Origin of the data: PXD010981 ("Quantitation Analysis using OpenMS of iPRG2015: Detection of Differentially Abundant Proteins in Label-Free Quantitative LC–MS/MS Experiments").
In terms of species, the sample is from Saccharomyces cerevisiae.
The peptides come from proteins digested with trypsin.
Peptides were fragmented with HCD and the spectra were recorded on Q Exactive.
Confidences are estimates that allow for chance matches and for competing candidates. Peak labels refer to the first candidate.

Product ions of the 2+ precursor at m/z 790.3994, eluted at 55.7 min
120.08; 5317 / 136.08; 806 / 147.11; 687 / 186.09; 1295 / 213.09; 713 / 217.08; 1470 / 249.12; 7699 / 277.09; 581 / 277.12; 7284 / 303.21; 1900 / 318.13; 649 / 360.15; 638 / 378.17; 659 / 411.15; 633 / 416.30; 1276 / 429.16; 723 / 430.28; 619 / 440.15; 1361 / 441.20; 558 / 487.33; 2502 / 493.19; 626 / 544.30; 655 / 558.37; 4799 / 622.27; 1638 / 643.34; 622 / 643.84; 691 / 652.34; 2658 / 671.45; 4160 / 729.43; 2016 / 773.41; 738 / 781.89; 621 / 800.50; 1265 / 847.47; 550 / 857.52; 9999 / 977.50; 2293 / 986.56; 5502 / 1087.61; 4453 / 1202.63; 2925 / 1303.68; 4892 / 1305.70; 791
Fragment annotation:
mz,ion
147.11,y1
303.21,y2
416.30,y3
487.33,y4
558.37,y5
671.45,y6
800.50,y7
857.52,y8
986.56,y9
1087.61,y10
544.30,y10++
1202.63,y11
1303.68,y12
652.34,y12++
277.12,b2
378.17,b3
493.19,b4
643.34,y12-H2O++
360.15,b3-H2O
249.12,a2
781.89,prec-NH3++
217.08,TD internal
318.13,TDT internal
120.08,imm. F
643.84,y12-H2O++ 13C
Peptide: FETDTEGEIAAIRK (prob. 99%)
Formula: C68H110N18O25
Calculated mass: 1578.7890 Da
Precursor mass error: -3.0 ppm
Measured neutral mass: 1578.784 Da
Residues whose order the peaks leave open: F1-E2